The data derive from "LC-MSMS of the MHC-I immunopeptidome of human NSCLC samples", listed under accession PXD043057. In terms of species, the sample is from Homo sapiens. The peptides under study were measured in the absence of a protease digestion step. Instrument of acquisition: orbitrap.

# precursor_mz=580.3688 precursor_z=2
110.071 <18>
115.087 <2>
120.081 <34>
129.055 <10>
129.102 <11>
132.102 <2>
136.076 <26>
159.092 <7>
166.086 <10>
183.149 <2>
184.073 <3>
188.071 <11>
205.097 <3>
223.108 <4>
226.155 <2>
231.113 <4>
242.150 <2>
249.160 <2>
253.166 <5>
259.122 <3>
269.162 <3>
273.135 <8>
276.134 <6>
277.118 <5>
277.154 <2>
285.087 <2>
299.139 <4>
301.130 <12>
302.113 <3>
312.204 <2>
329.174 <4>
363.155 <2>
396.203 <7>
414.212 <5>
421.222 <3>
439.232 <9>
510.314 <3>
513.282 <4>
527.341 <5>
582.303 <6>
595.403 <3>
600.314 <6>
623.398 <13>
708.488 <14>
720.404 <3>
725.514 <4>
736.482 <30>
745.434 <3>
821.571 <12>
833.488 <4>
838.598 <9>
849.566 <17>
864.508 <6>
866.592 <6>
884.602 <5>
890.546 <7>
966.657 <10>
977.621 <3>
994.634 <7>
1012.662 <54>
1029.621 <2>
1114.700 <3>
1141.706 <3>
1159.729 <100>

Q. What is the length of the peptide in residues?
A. The peptide has 9 residues.

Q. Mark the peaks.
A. 166.086 (y1+); 890.546 (y7+); 527.341 (b4+); 866.592 (b7+); 276.134 (y2-H2O+); 277.118 (y2-NH3+); 1029.621 (y8-NH3+); 253.166 (b2-NH3+); 510.314 (b4-NH3+); 623.398 (b5-NH3+); 312.204 (b5-NH3++); 736.482 (b6-NH3+); 849.566 (b7-NH3+); 977.621 (b8-NH3+); 838.598 (a7+); 1159.729 (precursor+); 120.081 (F immonium)

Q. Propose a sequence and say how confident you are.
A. IRTRLLLQF (high, 99%)